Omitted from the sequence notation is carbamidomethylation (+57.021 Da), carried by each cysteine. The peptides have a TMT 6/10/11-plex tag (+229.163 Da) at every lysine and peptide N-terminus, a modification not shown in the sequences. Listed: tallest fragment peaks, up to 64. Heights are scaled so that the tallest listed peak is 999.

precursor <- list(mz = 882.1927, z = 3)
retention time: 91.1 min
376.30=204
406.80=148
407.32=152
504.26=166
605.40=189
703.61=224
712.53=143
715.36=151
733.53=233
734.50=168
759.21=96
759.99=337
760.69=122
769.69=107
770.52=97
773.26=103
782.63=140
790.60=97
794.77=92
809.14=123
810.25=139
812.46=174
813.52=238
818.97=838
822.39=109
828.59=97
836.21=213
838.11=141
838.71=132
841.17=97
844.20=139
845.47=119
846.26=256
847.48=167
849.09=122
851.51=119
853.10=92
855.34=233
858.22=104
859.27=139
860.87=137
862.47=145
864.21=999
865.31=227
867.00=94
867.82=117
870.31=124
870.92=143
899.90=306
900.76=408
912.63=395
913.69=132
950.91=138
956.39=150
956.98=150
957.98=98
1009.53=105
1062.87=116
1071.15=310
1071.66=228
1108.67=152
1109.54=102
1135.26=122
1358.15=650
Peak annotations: 376.30 [y(1)]; 504.26 [y(2)]; 605.40 [y(3)]; 703.61 [b(13)-H2O++]; 712.53 [b(13)++]; 733.53 [y(4)]; 759.99 [b(14)-H2O++ or y(11)-H2O++]; 813.52 [b(7)]; 818.97 [y(12)++ or b(15)++]; 867.00 [y(13)++]; 899.90 [b(16)++]; 912.63 [b(8)]; 913.69 [b(8) 13C]; 1009.53 [y(6)]; 1071.15 [b(19)++]; 1108.67 [y(7) or b(10)]; 1135.26 [b(20)++]
Suggested sequence: AVAAASLVPVVESLVYLQTQK
Certainty: good, 90%
Error: -2.0 ppm
Matched intensity: 34%
Backbone bonds with an ion: 9 of 20

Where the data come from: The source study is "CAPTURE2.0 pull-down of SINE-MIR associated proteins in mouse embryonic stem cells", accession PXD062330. The sample derives from Mus musculus. Conditions of this sample: strain: embryonic stem cells; material: cells; extract: CAPTURE2.0 biotin pull-down (biotinylated dCas9 with MIR-targeting sgRNAs). Proteins were digested with trypsin. The fragmentation method was CID, and the measurements were made on Orbitrap Eclipse. MS2 resolution: low (0.5 m/z tolerance).